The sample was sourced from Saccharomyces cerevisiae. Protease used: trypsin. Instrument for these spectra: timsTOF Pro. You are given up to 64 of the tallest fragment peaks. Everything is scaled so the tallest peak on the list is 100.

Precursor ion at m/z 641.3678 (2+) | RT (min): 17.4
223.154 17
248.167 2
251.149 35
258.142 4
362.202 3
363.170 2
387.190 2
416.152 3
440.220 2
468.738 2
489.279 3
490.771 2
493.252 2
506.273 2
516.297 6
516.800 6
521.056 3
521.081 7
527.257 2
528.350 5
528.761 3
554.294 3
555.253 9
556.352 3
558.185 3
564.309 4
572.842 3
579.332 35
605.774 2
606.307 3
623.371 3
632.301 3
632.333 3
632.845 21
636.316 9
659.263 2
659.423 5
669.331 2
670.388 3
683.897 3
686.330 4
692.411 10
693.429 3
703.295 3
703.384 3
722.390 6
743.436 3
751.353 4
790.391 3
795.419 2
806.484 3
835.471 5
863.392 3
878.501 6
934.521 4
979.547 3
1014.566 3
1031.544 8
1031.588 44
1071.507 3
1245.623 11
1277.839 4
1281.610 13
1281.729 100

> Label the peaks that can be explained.
a2	223.15
b2	251.15
y3	362.20
y9^2	516.30
y9^2+i	516.80
int(PVLVF)	556.35
y10^2	572.84
prec-NH3^2	632.85
b6	659.42
int(PVLVFN)	670.39
y6	722.39
b7	806.48
y7	835.47
y8	934.52
y9-NH3	1014.57
y9	1031.59
prec	1281.73

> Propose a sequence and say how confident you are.
HLPVLVFNTNK (secure)

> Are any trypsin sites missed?
None were missed.